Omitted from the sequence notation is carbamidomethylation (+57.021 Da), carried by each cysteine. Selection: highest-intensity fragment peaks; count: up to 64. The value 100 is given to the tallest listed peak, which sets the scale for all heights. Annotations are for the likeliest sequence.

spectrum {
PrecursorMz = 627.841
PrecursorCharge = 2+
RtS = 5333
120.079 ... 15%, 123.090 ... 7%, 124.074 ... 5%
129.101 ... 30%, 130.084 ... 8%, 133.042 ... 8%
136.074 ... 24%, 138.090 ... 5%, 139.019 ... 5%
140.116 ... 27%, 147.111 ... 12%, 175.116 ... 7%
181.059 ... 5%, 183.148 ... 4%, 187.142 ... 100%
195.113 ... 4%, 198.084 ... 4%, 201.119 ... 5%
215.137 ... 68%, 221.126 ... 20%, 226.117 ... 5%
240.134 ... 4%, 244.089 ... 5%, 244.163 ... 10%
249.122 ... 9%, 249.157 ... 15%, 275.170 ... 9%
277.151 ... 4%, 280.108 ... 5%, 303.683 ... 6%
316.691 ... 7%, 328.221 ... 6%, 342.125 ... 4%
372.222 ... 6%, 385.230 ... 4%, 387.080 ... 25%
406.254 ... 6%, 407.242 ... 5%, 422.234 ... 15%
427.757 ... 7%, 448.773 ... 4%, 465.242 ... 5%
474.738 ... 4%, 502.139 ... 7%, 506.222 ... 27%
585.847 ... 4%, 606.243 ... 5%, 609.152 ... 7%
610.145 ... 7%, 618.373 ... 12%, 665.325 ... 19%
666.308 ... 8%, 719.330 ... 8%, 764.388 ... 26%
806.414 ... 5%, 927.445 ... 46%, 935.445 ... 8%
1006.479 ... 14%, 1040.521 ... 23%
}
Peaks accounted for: y1 147.111, y3 275.170, y4 422.234, y6 665.325, y7 764.388, y8 927.445, y9 1040.521, b2 215.137, b3 328.221, y1-H2O 129.101, y1-NH3 130.084, y2-NH3 201.119, a2 187.142, NE internal 244.089, IY-CO internal 249.157, IY internal 277.151, YVNE internal 506.222, imm(F) 120.079, imm(Y) 136.074
Candidates:
1. TLIYVNEFGAK (near certain, 99%)
Explained intensity: 60%
Bond coverage: 7 of 10
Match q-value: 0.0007
Stretches of unproven order: T1-L2, N6-E7, G9-A10

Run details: Digestion protease: trypsin. Data were collected with HCD fragmentation on Orbitrap Exploris 480.